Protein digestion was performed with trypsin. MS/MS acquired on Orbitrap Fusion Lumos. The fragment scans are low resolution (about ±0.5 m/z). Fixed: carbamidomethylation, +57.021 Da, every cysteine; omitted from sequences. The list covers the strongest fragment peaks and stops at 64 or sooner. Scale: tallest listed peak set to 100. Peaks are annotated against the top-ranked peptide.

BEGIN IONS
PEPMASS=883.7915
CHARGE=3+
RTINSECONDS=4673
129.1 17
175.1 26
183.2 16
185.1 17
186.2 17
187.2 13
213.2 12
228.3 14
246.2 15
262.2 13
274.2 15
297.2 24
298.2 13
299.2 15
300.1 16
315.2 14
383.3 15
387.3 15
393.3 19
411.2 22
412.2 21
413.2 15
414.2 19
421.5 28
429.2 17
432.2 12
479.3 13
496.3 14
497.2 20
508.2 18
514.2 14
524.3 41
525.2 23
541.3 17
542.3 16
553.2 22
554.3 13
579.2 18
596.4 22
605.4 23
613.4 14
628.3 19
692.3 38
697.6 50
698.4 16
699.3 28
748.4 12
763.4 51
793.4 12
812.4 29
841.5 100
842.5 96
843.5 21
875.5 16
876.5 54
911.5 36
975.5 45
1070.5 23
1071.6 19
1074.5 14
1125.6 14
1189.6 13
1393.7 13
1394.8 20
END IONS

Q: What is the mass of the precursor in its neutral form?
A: 2648.353 Da, where the mass equals 3 times (m/z − 1.00728).

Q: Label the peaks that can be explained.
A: {"y_1": 175.1, "y_2": 274.2, "y_3": 387.3, "y_4": 524.3, "y_7": 841.5, "y_7 2+": 421.5, "y_9": 1070.5, "y_12": 1393.7, "y_12 2+": 697.6, "y_13 2+": 748.4, "b_3": 315.2, "b_4": 429.2, "b_6": 613.4, "b_4-H2O": 411.2, "a_5 or b_10 2+": 514.2, "y_9 isotope": 1071.6}

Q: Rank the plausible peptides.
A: EGQNIALVSDAGTPLINDPGYHLVR, probability 99%

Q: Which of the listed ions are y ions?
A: y1, y2, y3, y4, y7, y9, y12 and y13.

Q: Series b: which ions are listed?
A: b3, b4 and b6.

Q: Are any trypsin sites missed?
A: Missed sites: 0.